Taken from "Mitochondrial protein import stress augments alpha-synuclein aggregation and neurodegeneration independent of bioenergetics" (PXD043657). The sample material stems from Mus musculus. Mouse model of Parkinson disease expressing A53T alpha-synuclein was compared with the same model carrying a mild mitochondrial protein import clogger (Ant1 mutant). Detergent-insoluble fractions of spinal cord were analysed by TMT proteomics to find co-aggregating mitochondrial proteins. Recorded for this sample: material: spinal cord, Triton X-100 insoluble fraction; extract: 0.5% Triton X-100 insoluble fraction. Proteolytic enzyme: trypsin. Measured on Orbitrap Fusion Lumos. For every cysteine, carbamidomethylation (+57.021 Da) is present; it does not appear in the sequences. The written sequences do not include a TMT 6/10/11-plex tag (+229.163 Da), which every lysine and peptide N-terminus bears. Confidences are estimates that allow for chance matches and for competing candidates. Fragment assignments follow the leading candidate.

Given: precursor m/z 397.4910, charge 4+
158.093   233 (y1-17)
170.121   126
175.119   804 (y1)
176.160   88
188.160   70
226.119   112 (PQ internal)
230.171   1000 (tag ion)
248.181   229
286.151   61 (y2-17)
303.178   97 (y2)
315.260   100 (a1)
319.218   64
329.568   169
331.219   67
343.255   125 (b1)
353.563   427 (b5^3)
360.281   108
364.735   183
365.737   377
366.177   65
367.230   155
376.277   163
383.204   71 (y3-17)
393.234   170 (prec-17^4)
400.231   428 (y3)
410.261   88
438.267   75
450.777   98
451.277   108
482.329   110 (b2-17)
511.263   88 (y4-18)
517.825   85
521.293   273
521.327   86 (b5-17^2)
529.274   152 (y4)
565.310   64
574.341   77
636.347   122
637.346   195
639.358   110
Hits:
1. LRSKDEPQR (99%)
Modified residues: only the fixed ones; Molecular formula: C62[13C]8H121N19[15N]2O20; Error: +2.7 ppm; Bonds covered: 5 of 8; Neutral mass: 1585.935 Da